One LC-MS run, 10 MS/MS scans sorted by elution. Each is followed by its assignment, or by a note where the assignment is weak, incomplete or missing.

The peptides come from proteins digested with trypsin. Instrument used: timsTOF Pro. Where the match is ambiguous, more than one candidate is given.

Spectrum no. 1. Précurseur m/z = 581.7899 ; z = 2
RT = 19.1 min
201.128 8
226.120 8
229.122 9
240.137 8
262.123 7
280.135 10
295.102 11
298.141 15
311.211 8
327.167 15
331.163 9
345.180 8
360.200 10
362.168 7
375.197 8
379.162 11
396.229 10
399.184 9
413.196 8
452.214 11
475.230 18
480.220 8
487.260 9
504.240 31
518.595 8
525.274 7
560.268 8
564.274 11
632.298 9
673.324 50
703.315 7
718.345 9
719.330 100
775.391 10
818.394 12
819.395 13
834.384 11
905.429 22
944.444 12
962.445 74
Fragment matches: y3 +EAR (375.197), y4 +E (504.240), y5 +Q (632.298), y6 +S (719.330), y7 +V (818.394), y8 +S (905.429), y9 +G (962.445), b4 (345.180), y9-H2O (944.444), b3-H2O (240.137), b4-H2O (327.167), int GSVS (331.163)
Candidates:
- SLGSVSQEEAR (high)
Calculated monoisotopic mass: 1161.5626 Da
Measured neutral mass: 1161.565 Da

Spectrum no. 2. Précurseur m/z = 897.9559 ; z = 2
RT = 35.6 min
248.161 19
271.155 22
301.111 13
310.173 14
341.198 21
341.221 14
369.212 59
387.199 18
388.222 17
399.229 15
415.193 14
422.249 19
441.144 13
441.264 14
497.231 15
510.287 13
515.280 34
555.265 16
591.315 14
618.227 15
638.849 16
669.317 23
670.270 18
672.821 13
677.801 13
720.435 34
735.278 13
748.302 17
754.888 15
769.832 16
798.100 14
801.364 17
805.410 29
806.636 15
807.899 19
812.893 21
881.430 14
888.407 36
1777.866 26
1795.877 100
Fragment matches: y2 +TK (248.161), y4 +YV (510.287), y6 +PL (720.435), y11(2+) (669.317), b4-H2O (369.212)
Candidates:
- SVTVANQTNC[+57.0215]PLYVTK (fairly high)
Calculated monoisotopic mass: 1793.8982 Da
Measured neutral mass: 1793.897 Da

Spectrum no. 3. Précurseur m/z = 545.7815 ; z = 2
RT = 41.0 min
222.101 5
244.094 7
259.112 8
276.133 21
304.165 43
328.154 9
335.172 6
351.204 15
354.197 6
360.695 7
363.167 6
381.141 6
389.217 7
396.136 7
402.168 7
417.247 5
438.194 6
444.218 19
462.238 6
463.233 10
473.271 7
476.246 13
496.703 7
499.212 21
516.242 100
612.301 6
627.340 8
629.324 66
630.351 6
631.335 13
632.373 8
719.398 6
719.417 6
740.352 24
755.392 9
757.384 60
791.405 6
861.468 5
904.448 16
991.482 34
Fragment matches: y2 +ER (304.165), y4 +PD (516.242), y5 +L (629.324), y6 +Q (757.384), y7 +F (904.448), y8 +S (991.482), b4 (462.238), y3-NH3 (402.168), y4-NH3 (499.212), y5-NH3 (612.301), y6-NH3 (740.352), b4-H2O (444.218), int FQ (276.133), int SFQ (363.167), int FQL (389.217)
Candidates:
- VSFQLPDER (high)
Calculated monoisotopic mass: 1089.5455 Da
Measured neutral mass: 1089.548 Da

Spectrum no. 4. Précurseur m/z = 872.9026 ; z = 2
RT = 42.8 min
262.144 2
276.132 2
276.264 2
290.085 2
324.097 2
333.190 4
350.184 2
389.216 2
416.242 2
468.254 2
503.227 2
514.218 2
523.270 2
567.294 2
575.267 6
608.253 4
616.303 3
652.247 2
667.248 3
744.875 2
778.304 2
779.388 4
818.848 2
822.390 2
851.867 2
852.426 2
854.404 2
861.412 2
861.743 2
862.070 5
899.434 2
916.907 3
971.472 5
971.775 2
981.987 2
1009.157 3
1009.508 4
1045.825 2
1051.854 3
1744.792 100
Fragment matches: y2 +WK (333.190), y4 +DC[+57.0215] (608.253), y6 +TI (822.390), b6 (616.303), b7 +Y (779.388), y7-H2O (861.412), b5-NH3 (468.254)
Candidates:
- KGADIMYSGTIDC[+57.0215]WK (fairly high)
Calculated monoisotopic mass: 1743.7960 Da
Measured neutral mass: 1743.791 Da

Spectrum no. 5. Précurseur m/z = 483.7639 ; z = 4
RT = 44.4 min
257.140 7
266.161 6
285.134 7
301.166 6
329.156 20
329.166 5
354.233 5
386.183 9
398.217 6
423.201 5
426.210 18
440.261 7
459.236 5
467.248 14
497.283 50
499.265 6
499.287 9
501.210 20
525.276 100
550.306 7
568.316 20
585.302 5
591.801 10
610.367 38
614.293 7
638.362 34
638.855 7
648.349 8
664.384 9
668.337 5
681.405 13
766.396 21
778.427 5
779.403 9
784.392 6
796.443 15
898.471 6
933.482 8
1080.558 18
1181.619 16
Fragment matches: y3 +NHK (398.217), y5 +GL (568.316), y6 +I (681.405), y7 +D (796.443), y8 +H (933.482), y8(2+) (467.248), y9 +F (1080.558), y10 +T (1181.619), b3 +GDR (329.156), b4 +P (426.210), b5 +V (525.276), b6 +I (638.362), b15(3+) (550.306), y2-H2O (266.161), y6-NH3 (664.384), y7-H2O (778.427), y7-NH3 (779.403), y11-H2O(2+) (638.855), a3 (301.166), a5 (497.283), a6 (610.367), int FH-CO (257.140), int FH (285.134), int TFH (386.183), int HDIG (423.201), int LTFH (499.265), int TFHD (501.210)
Candidates:
- GDRPVILTFHDIGLNHK (high)
Calculated monoisotopic mass: 1931.0377 Da
Measured neutral mass: 1931.026 Da

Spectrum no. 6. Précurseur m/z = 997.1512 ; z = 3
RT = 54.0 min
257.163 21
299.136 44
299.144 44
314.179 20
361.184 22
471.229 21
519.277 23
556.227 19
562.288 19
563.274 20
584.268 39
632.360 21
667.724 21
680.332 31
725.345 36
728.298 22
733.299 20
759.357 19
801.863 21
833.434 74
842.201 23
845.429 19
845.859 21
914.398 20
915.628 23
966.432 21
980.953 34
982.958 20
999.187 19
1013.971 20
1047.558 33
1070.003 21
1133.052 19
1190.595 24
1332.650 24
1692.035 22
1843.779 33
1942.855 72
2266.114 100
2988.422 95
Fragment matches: y8 (833.434), y10 +TI (1047.558), y20(2+) (1133.052), b6 (725.345), b15 (1843.779), b16 +V (1942.855), b9-H2O(2+) (562.288), b17-NH3(2+) (1013.971), b18-H2O(2+) (1070.003), a2 (299.136)
Candidates:
- YYDLGLPYRDQTDDQVTIDSAIATQK (low)
Measured neutral mass: 2988.432 Da

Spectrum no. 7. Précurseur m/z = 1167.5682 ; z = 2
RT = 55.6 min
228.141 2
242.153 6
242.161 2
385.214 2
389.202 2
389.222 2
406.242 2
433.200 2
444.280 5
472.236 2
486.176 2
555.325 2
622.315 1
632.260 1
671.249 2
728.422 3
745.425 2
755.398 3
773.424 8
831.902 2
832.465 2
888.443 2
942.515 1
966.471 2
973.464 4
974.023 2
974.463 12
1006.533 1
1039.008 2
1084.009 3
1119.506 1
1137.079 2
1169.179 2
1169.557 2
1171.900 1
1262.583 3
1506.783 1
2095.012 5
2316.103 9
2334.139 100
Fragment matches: y4 (444.280), y6 +HF (728.422), y7 +C[+57.0215] (888.443), y17(2+) (973.464), b3 +GIA (242.153), b4 +F (389.222), b8 (773.424), b8-H2O (755.398), a8 (745.425), parent (2334.139)
Candidates:
- GIAFPTSVSVNNC[+57.0215]VC[+57.0215]HFSPLK (fairly high)
Calculated monoisotopic mass: 2333.1297 Da
Measured neutral mass: 2333.122 Da

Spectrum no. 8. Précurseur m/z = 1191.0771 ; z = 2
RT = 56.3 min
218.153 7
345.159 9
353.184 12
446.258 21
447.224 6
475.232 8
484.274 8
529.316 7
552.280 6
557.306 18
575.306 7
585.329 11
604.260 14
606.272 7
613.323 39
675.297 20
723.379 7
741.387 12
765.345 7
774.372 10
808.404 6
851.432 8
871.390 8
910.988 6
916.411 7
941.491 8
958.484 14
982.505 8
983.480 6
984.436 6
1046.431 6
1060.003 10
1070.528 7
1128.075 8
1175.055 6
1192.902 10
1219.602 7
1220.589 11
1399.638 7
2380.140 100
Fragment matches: y5 (604.260), y6 +A (675.297), y7 +V (774.372), y13 (1399.638), b5 (613.323), b7 +GA (741.387), b9 +QI (982.505), b3-H2O (353.184), b7-H2O (723.379), b8-H2O (851.432), int LQEL (484.274)
Candidates:
- ELQELGAQIVDNPAEVADQADR (fairly high)
Calculated monoisotopic mass: 2380.1506 Da
Measured neutral mass: 2380.140 Da

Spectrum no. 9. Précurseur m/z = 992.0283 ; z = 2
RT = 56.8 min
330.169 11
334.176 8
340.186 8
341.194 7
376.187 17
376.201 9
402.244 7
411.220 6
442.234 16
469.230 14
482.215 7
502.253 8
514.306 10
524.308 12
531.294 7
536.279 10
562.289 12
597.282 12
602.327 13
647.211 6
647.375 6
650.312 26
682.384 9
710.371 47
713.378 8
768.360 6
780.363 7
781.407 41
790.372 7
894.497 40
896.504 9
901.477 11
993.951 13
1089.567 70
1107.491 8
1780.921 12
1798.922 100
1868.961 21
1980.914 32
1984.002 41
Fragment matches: y3 +VQR (402.244), y4 +E (531.294), y5 +A (602.327), y9 (1089.567), y16 (1798.922), b5 (524.308), b7 +EG (710.371), b8 +A (781.407), b9 +L (894.497), y9-H2O(2+) (536.279), y16-H2O (1780.921), int PLE (340.186), int PLEE (469.230)
Candidates:
- IAPLEEGALPYNLAEVQR (fairly high)
Calculated monoisotopic mass: 1982.0473 Da
Measured neutral mass: 1982.042 Da

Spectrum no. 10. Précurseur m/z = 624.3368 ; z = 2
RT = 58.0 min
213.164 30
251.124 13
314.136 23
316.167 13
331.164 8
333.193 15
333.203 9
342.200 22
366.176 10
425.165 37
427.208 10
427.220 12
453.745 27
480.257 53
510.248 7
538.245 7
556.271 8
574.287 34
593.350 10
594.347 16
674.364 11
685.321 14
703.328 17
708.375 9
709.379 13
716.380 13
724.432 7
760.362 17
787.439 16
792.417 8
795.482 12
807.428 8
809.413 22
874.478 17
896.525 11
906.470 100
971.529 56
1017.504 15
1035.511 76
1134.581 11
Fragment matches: y2 +WK (333.193), y3 +F (480.257), y4 +I (593.350), y5 +D (708.375), y6 +T (809.413), y7 +P (906.470), y7(2+) (453.745), y8 +E (1035.511), y9 +V (1134.581), b2 +IV (213.164), b3 +E (342.200), y2-NH3 (316.167), y8-H2O (1017.504), int PTD (314.136), int VEPT (427.220), int PTDIF (574.287), int PTDIFW (760.362)
Candidates:
- IVEPTDIFWK (high)
Calculated monoisotopic mass: 1246.6598 Da
Measured neutral mass: 1246.659 Da